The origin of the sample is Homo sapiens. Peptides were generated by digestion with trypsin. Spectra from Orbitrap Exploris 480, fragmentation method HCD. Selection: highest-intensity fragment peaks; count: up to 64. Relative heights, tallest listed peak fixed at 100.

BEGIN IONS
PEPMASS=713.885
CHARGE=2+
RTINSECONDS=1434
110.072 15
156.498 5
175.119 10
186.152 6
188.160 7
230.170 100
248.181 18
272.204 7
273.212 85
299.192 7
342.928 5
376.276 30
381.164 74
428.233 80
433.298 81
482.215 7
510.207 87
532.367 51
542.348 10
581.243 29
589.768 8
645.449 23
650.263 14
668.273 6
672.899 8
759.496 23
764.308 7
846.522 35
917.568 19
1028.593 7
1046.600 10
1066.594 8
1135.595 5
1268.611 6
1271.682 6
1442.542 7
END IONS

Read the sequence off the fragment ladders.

In neutral form, the 2+ precursor at m/z 713.885 has a mass of 1425.755 Da.

y ions: C-terminus first, starting mass water plus a proton (19.018):
y1 376.276: +357.258 = K(+229.16)
y2 433.298: +57.022 = G
y3 532.367: +99.069 = V
y4 645.449: +113.082 = L/I
y5 759.496: +114.047 = N
y6 846.522: +87.026 = S
y7 917.568: +71.046 = A
y8 1046.600: +129.032 = E
Delta (MH+ - last y): 380.16 = C(+47.98) with the terminal +229.16

Stepping through the b ions from the N-terminus, beginning from a proton (1.007):
b1 381.164: +380.157 = C(+47.98) with the terminal +229.16
b2 510.207: +129.043 = E
b3 581.243: +71.036 = A
b4 668.273: +87.030 = S

Sequence matched: [TMT6plex]-C[Trioxidation]EASNIVGK[TMT6plex] (theoretical mass 1425.754 Da). The ladders do not distinguish L from I.

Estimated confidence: 90%
Fragment assignments: 230.170 (tag ion), 510.207 (b2), 433.298 (y2), 381.164 (b1), 532.367 (y3), 846.522 (y6), 376.276 (y1), 581.243 (b3), 759.496 (y5), 645.449 (y4), 917.568 (y7), 650.263 (b4-18), 1046.600 (y8), 764.308 (b5-18), 482.215 (a2), 1028.593 (y8-18), 668.273 (b4)